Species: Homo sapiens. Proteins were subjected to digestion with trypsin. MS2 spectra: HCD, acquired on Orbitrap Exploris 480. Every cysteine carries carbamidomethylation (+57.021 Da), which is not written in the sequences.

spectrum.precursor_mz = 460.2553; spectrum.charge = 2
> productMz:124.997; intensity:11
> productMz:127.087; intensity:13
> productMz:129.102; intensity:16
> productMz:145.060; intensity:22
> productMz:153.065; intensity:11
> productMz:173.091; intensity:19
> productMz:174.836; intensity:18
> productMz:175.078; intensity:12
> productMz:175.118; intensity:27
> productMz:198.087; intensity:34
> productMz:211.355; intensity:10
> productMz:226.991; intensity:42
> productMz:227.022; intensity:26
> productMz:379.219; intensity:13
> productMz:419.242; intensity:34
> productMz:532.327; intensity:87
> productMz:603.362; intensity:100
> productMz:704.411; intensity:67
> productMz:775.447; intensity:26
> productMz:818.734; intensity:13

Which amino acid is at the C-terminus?
That is arginine (R).

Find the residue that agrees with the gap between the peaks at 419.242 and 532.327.
The gap is 113.085, which matches leucine or isoleucine (L/I), residue mass 113.084.

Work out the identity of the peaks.
m/z 603.362: y5
m/z 532.327: y4
m/z 704.411: y6
m/z 198.087: b3-H2O
m/z 419.242: y3
m/z 175.118: y1
m/z 775.447: y7
m/z 145.060: b2
m/z 173.091: AT internal
m/z 379.219: y7-H2O 2+

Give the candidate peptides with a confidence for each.
GSATALMIR (almost certain, 99%)